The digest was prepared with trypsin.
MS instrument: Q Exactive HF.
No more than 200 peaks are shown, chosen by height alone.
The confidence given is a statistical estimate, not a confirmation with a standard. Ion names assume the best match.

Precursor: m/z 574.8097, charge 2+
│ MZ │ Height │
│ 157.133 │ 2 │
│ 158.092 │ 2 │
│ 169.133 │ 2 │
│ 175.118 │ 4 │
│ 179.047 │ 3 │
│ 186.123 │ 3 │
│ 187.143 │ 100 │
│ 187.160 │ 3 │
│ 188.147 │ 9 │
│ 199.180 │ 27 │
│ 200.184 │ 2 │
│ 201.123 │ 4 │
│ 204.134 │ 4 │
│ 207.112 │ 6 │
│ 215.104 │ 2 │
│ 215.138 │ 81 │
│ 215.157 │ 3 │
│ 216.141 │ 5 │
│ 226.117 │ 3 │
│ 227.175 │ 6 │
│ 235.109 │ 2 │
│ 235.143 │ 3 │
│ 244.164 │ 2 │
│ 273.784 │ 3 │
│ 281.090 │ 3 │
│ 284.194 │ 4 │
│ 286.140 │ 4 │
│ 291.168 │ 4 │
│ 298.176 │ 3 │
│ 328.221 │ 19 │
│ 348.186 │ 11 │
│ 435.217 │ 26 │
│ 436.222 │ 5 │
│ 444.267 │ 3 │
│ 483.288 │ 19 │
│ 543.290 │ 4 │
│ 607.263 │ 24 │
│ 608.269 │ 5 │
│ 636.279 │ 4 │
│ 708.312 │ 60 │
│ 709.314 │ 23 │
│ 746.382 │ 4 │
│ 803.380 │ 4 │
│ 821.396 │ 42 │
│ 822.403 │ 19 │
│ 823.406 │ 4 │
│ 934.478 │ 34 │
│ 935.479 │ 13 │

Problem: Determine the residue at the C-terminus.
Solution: Lysine, symbol K.

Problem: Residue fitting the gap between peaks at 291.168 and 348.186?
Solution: A gap of 57.018 fits glycine (G), residue mass 57.021.

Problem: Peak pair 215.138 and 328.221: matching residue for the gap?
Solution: The spacing comes out at 113.083. That corresponds to leucine or isoleucine (L/I), residue mass 113.084.

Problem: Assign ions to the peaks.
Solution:
187.143	a2
215.138	b2
708.312	y8
821.396	y9
934.478	y10
199.180	int LI-CO
435.217	y5
607.263	y7
709.314	y8 isotope
328.221	b3
822.403	y9 isotope
935.479	y10 isotope
348.186	y4
188.147	a2 isotope
227.175	int LI
216.141	b2 isotope
436.222	y5 isotope
608.269	y7 isotope
803.380	y9-H2O
204.134	y2
823.406	y9 2nd isotope
291.168	y3
186.123	y2-H2O
200.184	int LI-CO isotope

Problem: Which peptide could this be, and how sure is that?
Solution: TLILTGDSGSGK, probability 0.99

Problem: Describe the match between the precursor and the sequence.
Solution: The mass error is -3.1 ppm, as the calculated m/z is 574.8115.

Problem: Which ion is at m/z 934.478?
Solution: The peak at m/z 934.478 belongs to y10, i.e. the last 10 residues (ILTGDSGSGK), charge 1+.

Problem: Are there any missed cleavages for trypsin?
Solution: Zero missed sites.